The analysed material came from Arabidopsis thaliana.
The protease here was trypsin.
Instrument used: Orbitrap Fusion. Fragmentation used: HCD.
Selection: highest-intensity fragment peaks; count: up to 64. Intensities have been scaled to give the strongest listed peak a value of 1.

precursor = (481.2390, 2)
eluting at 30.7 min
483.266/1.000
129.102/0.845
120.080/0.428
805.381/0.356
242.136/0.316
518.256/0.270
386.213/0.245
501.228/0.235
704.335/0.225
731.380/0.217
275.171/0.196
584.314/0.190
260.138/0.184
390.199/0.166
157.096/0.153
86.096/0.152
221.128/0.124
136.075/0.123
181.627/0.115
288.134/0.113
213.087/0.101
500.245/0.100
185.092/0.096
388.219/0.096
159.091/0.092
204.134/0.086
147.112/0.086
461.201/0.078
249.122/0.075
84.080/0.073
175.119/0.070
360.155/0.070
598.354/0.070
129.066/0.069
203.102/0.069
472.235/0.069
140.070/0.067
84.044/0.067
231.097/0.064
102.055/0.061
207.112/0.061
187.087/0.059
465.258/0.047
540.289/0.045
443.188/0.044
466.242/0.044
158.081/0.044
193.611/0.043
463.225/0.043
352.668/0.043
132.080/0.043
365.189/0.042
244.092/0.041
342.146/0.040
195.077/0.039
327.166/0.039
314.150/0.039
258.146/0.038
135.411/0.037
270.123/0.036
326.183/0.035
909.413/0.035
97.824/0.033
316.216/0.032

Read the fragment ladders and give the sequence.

The neutral mass calculated from the precursor m/z 481.2390 and charge 2+ is 960.463 Da.

y ladder, starting at 19.018 for water plus a proton, read from the C-terminus:
y1 147.112: +128.094 = K
y2 204.134: +57.022 = G
y3 275.171: +71.037 = A
y4 390.199: +115.028 = D
y5 518.256: +128.057 = Q
y6 704.335: +186.079 = W
y7 805.381: +101.046 = T
Intact peptide (MH+) less the final y ion: 156.09 = a mass that would fit R, or G + V

b ions in order from the N-terminus, measured from a proton (1.007):
b? 157.096: +156.089 = a mass that would fit R, or G + V
b? 258.146: +101.050 = T

So far the sequence reads <gap 156.089>TWQDAGK, with masses in place of the unread parts.

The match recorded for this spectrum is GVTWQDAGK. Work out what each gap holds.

156.089: GV, 156.090 by calculation
Peptide mass: 960.466 Da (calculated).

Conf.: very strong
Identified fragments: Q-NH3 immonium 84.044; K-NH3 immonium 84.080; a2+ 129.102; y1+ 147.112; b2+ 157.096; W immonium 159.091; y4-NH3++ 187.087; y2+ 204.134; int. DAG 244.092; b3+ 258.146; y3+ 275.171; y6++ 352.668; y4+ 390.199; prec-H2O++ 472.235; y5-H2O+ 500.245; y5-NH3+ 501.228; y5+ 518.256; y6+ 704.335; y7+ 805.381